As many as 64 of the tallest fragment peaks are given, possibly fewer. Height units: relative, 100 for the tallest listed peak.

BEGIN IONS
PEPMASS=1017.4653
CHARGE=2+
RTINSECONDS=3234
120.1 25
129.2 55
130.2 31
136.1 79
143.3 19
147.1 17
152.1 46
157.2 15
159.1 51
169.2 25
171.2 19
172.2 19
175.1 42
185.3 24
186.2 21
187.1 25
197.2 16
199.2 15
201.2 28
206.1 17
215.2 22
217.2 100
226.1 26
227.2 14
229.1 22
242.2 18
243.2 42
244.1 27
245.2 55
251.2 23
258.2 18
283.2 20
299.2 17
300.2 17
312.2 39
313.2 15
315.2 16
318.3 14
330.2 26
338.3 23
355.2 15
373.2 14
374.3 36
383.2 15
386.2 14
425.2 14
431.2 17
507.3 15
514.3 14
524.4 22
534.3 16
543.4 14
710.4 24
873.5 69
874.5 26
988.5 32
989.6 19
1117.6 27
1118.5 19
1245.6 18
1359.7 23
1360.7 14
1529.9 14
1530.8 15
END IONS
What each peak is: 175.1 (y1), 338.3 (y2), 524.4 (y3), 710.4 (y4), 873.5 (y5), 988.5 (y6), 1117.6 (y7), 1245.6 (y8), 1359.7 (y9), 1529.9 (y11), 245.2 (b2), 374.3 (b3), 157.2 (y1-H2O), 507.3 (y3-NH3), 217.2 (a2), 534.3 (a5), 136.1 (imm Y), 159.1 (imm W), 874.5 (y5 isotope), 989.6 (y6 isotope), 1118.5 (y7 isotope), 1360.7 (y9 isotope), 1530.8 (y11 isotope)
Putative peptide: MLEMGLNKEDYWWYR (99%)
Formula: C94H132N22O25S2
Precursor mass error: -0.7 ppm
Explained intensity: 46%
Cleavages seen: 12 of 14
Protein: Asparagine--tRNA ligase (asnS, P58694)
Organism: Escherichia coli
Residues whose order the peaks leave open: M1-L2, G5-L6

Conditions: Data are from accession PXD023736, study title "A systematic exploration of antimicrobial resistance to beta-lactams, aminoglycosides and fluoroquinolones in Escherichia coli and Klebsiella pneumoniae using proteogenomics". The origin of the sample is Escherichia coli. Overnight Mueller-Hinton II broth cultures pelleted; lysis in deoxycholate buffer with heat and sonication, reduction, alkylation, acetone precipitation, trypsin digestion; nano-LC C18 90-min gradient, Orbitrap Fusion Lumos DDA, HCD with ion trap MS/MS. Sample details: material: cell pellet; medium: Mueller-Hinton II broth; time: overnight culture. The enzyme used for digestion was trypsin. Spectra from Orbitrap Fusion Lumos, fragmentation method HCD. Fragments were measured at unit resolution, so match them within 0.5 m/z.